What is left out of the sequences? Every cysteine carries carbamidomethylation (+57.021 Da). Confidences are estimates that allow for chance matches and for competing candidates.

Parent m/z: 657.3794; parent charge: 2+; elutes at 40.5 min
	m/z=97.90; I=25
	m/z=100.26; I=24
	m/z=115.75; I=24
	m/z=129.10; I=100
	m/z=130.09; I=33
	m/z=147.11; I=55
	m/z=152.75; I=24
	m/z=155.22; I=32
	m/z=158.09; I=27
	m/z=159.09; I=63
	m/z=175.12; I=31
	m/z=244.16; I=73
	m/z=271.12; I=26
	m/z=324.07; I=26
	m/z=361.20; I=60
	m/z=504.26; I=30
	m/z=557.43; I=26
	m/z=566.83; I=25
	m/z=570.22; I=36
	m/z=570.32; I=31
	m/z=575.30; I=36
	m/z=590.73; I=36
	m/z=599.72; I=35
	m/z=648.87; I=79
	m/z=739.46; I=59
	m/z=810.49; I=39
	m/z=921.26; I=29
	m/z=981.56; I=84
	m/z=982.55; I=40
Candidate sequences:
#1 MRKPIIAGNWK | 90%
Formula: C60H100N18O13S
Bond coverage: 4 of 10
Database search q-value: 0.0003
Peak assignments:
	m/z=97.90; I=25; label=unassigned
	m/z=100.26; I=24; label=unassigned
	m/z=115.75; I=24; label=unassigned
	m/z=129.10; I=100; label=y1-H2O
	m/z=130.09; I=33; label=y1-NH3
	m/z=147.11; I=55; label=y1
	m/z=152.75; I=24; label=unassigned
	m/z=155.22; I=32; label=unassigned
	m/z=158.09; I=27; label=unassigned
	m/z=159.09; I=63; label=immonium W
	m/z=175.12; I=31; label=unassigned
	m/z=244.16; I=73; label=unassigned
	m/z=271.12; I=26; label=b2-NH3
	m/z=324.07; I=26; label=unassigned
	m/z=361.20; I=60; label=unassigned
	m/z=504.26; I=30; label=y4
	m/z=557.43; I=26; label=unassigned
	m/z=566.83; I=25; label=unassigned
	m/z=570.22; I=36; label=unassigned
	m/z=570.32; I=31; label=unassigned
	m/z=575.30; I=36; label=y5
	m/z=590.73; I=36; label=unassigned
	m/z=599.72; I=35; label=unassigned
	m/z=648.87; I=79; label=precursor-NH3(2+)
	m/z=739.46; I=59; label=b6
	m/z=810.49; I=39; label=b7
	m/z=921.26; I=29; label=unassigned
	m/z=981.56; I=84; label=b9
	m/z=982.55; I=40; label=unassigned

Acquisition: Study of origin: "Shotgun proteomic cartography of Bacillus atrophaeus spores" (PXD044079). The sample originates from Bacillus atrophaeus ATCC 9372. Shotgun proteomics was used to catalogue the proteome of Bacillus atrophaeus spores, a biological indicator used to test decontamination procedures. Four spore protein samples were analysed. Sample details: strain: ATCC 9372; material: spores; extract: SDS-PAGE single band, trypsin digest. Digest: trypsin. Acquisition instrument: Q Exactive HF.